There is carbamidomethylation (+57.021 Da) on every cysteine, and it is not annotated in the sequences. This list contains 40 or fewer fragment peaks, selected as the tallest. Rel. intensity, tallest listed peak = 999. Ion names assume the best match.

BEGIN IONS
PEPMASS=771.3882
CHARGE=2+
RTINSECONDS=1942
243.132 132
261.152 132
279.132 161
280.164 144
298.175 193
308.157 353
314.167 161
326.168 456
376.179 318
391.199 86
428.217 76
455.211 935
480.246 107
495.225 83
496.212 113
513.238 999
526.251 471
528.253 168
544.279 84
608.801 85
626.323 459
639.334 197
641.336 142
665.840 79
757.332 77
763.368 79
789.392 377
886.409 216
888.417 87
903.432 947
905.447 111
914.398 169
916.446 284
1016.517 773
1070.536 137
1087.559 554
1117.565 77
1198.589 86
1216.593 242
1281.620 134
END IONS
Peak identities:
513.238: y4
903.432: y7
455.211: b4
1016.517: y8
1087.559: y9
526.251: b5
626.323: y5
326.168: b3
789.392: y6
308.157: b3-H2O
376.179: y3
916.446: b8
1216.593: y10
886.409: y7-NH3
639.334: b6
298.175: a3
528.253: int(NYLH)
1070.536: y9-NH3
1281.620: b11
243.132: int(LE)
261.152: y2
496.212: y4-NH3
1198.589: y10-H2O
391.199: int(LNY)
608.801: y10++
544.279: y9++
495.225: y4-H2O
Candidate peptides:
1) [Gln->pyro-Glu]-QTLEALNYLHDNK [high, 99%]
Mods: cyclisation to pyroglutamate on the N-terminus
Molecular formula: C68H104N18O23
Monoisotopic mass: 1540.7522 Da
Error: +6.3 ppm
Explained intensity: 86%
Bond coverage: 9 of 12
Protein's organism: Mus musculus
Observed mass: 1540.762 Da

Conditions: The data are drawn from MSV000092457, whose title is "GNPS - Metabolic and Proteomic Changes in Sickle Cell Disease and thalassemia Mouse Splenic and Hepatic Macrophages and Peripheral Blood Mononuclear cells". Origin (species): Mus musculus. The proteins underwent trypsin digestion. Spectrometer: timsTOF Pro 2.